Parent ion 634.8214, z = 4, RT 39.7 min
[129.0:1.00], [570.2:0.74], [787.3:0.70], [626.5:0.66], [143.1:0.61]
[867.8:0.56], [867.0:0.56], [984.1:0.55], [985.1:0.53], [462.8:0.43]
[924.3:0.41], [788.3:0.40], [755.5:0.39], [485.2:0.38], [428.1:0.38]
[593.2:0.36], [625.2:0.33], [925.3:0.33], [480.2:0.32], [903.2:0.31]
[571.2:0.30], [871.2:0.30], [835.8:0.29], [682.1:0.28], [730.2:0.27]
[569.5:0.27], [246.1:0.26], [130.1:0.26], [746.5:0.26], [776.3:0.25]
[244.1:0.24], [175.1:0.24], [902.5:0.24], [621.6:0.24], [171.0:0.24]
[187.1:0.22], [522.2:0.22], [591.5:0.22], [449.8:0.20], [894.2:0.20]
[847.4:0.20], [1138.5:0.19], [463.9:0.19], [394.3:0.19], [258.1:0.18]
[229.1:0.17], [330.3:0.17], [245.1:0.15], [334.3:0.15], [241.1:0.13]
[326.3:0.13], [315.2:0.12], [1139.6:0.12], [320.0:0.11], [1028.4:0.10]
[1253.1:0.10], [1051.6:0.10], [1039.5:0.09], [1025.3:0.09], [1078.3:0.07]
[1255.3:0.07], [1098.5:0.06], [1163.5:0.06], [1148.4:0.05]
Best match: AAGEKIPMTQEEITLHGHAFEAR
Match probability: 99%
Mods: none | Formula: C110H174N32O35S | Theoretical neutral mass: 2535.2540 Da | Error: +1.0 ppm | Share of listed intensity explained: 42% | Bond coverage: 13 of 22 | Measured neutral mass: 2535.256 Da | Stretches of unproven order: G3-I6, M8-Q10, T14-L15, F20-E21
Peak annotations: {"143.1": "b2", "175.1": "y1", "229.1": "b5++ or y2-NH3", "246.1": "y2", "334.3": "b7++", "394.3": "y7++", "462.8": "y8++", "522.2": "y4", "570.2": "b6", "571.2": "b6 13C", "593.2": "y5", "626.5": "y11++", "730.2": "y6", "746.5": "y13-H2O++", "755.5": "y13++", "787.3": "y7", "788.3": "y7 13C", "924.3": "y8", "984.1": "y17++", "1138.5": "y10", "1139.6": "y10 13C"}

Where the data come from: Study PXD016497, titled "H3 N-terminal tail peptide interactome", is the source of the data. The specimen is from Xenopus laevis. Experimental condition: material: egg extract; extract: biotinylated H3.3 N-terminal tail peptide pull-down, streptavidin beads. Enzyme used for proteolysis: trypsin. How were the spectra acquired? On Orbitrap Fusion, using HCD. Fragment tolerance: 0.5 m/z.